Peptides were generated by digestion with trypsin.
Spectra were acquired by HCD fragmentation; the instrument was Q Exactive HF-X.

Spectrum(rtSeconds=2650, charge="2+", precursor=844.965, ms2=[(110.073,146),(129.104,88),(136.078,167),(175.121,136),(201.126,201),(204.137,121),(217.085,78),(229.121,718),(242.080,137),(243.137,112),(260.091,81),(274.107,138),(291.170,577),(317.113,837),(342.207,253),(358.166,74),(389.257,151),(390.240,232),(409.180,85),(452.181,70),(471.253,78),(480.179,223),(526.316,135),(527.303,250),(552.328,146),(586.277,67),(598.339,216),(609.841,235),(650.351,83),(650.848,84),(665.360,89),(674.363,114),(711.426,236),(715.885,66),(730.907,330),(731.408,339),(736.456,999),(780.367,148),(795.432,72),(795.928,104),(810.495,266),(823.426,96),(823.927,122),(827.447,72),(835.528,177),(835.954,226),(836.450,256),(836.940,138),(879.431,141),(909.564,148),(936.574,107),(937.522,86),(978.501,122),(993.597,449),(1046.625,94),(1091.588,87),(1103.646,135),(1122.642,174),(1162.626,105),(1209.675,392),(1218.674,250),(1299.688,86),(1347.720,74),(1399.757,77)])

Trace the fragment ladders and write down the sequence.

The precursor sits at m/z 844.965 with charge 2+, so the neutral mass is 1687.915 Da.

Reading from the C-terminal end, the y series starts at water plus a proton (19.018):
y2 204.137: +185.119 = a gap consistent with G + K
y3 291.170: +87.033 = S
y4 390.240: +99.070 = V
y5 527.303: +137.063 = H
y6 598.339: +71.036 = A
y7 711.426: +113.087 = L/I
y8 810.495: +99.069 = V
y9 909.564: +99.069 = V
y10 1046.625: +137.061 = H
y11 1103.646: +57.021 = G
y12 1218.674: +115.028 = perhaps D
y13 1347.720: +129.046 = E
End of the y ladder to MH+: 341.20 = a gap, left open

b ions read from the N-terminal end; the starting point is a proton (1.007):
b2 229.121: +228.114 = a gap consistent with D + L/I, or E + V
b3 342.207: +113.086 = L/I
b4 471.253: +129.046 = E
b5 586.277: +115.024 = perhaps D
b7 780.367: +194.090 = a gap consistent with G + H, or P + P
b8 879.431: +99.064 = V
b9 978.501: +99.070 = V
b10 1091.588: +113.087 = L/I
b11 1162.626: +71.038 = A
b12 1299.688: +137.062 = H

Combined: (228.114 Da)LE(115.024 Da)GHVVLAHVS(185.119 Da). These steps give only the mass of each gap. Mass does not tell L from I, so L stands for either.

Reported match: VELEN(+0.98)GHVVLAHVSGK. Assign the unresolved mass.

- VE: calculated 228.111, observed 228.114
- N(+0.98): calculated 115.027, observed 115.024
- GK: calculated 185.116, observed 185.119
The peptide's calculated mass is 1687.889 Da.

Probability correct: 99%
Labelled peaks: 204.14 is y2 +GK, 291.17 is y3 +S, 390.24 is y4 +V, 527.30 is y5 +H, 598.34 is y6 +A, 711.43 is y7 +L, 810.50 is y8 +V, 909.56 is y9 +V, 1046.63 is y10 +H, 1103.65 is y11 +G, 552.33 is y11++, 1218.67 is y12 +N(+0.98), 609.84 is y12++, 1347.72 is y13 +E, 674.36 is y13++, 730.91 is y14++ +L, 795.43 is y15++ +E, 229.12 is b2 +VE, 342.21 is b3 +L, 471.25 is b4 +E, 586.28 is b5 +N(+0.98), 780.37 is b7 +GH, 879.43 is b8 +V, 978.50 is b9 +V, 1091.59 is b10 +L, 1162.63 is b11 +A, 1299.69 is b12 +H, 650.35 is b12++, 129.10 is y1-H2O, 665.36 is y13-H2O++, 201.13 is a2, 835.95 is precursor-H2O++, 836.45 is precursor-NH3++, 243.14 is internal EL, 358.17 is internal LEN(+0.98), 110.07 is imm H, 650.85 is b12++ isotope, 731.41 is y14++ isotope, 795.93 is y15++ isotope